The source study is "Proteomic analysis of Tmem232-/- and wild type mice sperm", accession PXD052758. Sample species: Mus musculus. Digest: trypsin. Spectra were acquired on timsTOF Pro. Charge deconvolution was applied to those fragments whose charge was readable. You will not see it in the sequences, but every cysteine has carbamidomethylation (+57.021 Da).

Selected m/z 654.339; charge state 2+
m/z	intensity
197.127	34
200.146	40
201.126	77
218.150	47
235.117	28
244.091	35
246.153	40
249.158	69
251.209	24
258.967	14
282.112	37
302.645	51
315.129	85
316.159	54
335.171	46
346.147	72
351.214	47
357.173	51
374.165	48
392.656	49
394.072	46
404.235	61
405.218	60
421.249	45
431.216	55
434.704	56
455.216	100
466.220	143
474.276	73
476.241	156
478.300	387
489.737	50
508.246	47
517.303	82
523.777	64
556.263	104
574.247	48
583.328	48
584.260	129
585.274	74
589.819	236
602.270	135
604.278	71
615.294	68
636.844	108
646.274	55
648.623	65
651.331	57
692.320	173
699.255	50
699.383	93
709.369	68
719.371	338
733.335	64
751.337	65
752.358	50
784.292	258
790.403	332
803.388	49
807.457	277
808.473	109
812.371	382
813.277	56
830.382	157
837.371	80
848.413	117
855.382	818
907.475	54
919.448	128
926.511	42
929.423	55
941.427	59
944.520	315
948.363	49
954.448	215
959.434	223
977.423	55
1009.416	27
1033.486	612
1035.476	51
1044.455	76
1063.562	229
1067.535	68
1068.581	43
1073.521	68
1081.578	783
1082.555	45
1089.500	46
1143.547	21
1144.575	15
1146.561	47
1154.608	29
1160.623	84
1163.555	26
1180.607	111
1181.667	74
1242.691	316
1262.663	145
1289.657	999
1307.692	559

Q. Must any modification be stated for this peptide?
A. No modifications to list.

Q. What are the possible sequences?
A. EPHHTLDFLAK
ID confidence: high, 99%

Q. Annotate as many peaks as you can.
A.
ion	m/z
y2	218.150
y4	478.300
y7	807.457
y7++	404.235
y8	944.520
y9	1081.578
y10++	589.819
b5	602.270
b7	830.382
y2-NH3	201.126
y8-H2O	926.511
y9-H2O	1063.562
y10-H2O	1160.623
b3-H2O	346.147
b5-H2O	584.260
b7-H2O	812.371
b8-H2O	959.434
b10-H2O	1143.547

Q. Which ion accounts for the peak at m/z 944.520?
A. The peak at m/z 944.520 comes from y8, that is, the last 8 residues (HTLDFLAK), charge 1+.

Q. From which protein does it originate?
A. Coiled-coil domain-containing protein 116 (Ccdc116, Q80X53), residues 296 to 306.

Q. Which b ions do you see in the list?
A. b5 and b7.

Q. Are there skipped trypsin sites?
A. None.